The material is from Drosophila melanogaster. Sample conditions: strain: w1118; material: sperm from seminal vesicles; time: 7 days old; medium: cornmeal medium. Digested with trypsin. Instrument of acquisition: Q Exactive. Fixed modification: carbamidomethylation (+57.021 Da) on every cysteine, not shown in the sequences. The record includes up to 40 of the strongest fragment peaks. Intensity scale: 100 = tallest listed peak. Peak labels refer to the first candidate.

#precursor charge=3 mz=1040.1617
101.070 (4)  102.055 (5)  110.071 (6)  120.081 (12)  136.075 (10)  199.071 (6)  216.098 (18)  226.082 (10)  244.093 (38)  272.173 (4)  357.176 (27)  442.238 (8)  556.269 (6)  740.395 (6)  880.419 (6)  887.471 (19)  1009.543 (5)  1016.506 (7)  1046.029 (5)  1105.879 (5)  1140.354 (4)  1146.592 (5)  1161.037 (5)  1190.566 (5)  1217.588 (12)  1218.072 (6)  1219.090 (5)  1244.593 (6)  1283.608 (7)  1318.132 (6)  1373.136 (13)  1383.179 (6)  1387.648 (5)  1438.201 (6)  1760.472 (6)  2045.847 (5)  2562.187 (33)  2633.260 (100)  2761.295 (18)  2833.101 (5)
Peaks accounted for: 442.238: y4, 740.395: y7 +AQV, 887.471: y8 +F, 1016.506: y9 +E, 1046.029: y18²⁺, 1161.037: y20²⁺ +DD, 1217.588: y21²⁺ +L, 1438.201: y25²⁺, 244.093: b2 +NE, 357.176: b3 +L, 556.269: b5 +QA, 1283.608: b11, 1373.136: y24-NH3²⁺, 226.082: b2-H2O, 216.098: a2, 101.070: Imm-Q, 102.055: Imm-E, 110.071: Imm-H, 120.081: Imm-F, 136.075: Imm-Y
Candidates:
1) NELQAELDDVREDLAYDLEFAQVGHTK - 0.90
PTMs: none | Chemical formula: C135H208N36O49 | Matched intensity: 48% | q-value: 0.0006 | Precursor neutral mass: 3117.463 Da | Stretches of unproven order: N1-E2, Q4-A5, V10-R11, E12-L18, A21-V23, G24-K27